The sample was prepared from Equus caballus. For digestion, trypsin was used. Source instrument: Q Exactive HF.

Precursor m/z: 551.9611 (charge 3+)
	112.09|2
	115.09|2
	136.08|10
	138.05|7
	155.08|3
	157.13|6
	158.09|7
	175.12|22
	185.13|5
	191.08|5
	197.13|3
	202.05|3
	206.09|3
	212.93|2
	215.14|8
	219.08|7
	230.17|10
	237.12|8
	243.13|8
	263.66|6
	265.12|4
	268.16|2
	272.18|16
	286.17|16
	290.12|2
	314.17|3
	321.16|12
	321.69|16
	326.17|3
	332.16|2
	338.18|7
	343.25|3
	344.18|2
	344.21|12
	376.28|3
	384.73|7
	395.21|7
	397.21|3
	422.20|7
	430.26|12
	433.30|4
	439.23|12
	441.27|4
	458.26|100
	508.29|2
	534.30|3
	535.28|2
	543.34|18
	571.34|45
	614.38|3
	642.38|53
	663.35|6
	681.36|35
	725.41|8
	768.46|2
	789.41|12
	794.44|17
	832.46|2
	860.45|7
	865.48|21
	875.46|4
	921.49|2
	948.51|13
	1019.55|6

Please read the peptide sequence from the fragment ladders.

In neutral form, the 3+ precursor at m/z 551.9611 has a mass of 1652.861 Da.

y ladder, starting at 19.018 for water plus a proton, read from the C-terminus:
y1 175.12: +156.10 = R
y2 338.18: +163.06 = Y
y3 439.23: +101.05 = T
y5 681.36: +242.13 = a gap, perhaps E + L/I
y6 794.44: +113.08 = L/I
y7 865.48: +71.04 = A
Delta (MH+ - last y): 788.39 = unidentified residues

The b-ion series, read from the N-terminus, with a start of 1.007 (one proton):
b1 344.21: +343.20 = N with the terminal +229.16
b2 458.26: +114.05 = N
b3 571.34: +113.08 = L/I
b4 642.38: +71.04 = A
b5 789.41: +147.03 = M(+15.99)
b6 860.45: +71.04 = A

Partial sequence: [TMT6plex]-NNLAM[Oxidation]AL[242.13 Da]TYR. Read L as L or I.

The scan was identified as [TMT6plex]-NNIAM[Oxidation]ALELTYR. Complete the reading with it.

EL weighs 242.127, for the gap of 242.13.
Whole peptide: calculated 1652.876 Da, measured 1652.861.

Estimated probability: 0.99
Peak assignments: {"112.09": "immonium R-NH3", "136.08": "immonium Y", "157.13": "internal-IA-CO", "158.09": "y1-NH3", "175.12": "y1", "185.13": "internal-IA", "191.08": "internal-AM[Oxidation]-CO", "197.13": "internal-LT-H2O", "215.14": "internal-LT", "219.08": "internal-AM[Oxidation]", "230.17": "whole tag", "237.12": "internal-TY-CO", "243.13": "internal-LE", "265.12": "internal-TY", "290.12": "internal-AM[Oxidation]A", "314.17": "internal-ALE", "321.16": "y2-NH3", "326.17": "internal-ELT-H2O", "332.16": "internal-IAM[Oxidation]", "338.18": "y2", "344.18": "internal-ELT", "344.21": "b1", "422.20": "y3-NH3", "430.26": "a2", "439.23": "y3", "458.26": "b2", "534.30": "y4-H2O", "535.28": "y4-NH3", "543.34": "a3", "571.34": "b3", "614.38": "a4", "642.38": "b4", "663.35": "y5-H2O", "681.36": "y5", "725.41": "b5-CH4SO", "789.41": "b5", "794.44": "y6", "832.46": "a6", "860.45": "b6", "865.48": "y7", "948.51": "y8-CH4SO", "1019.55": "y9-CH4SO"}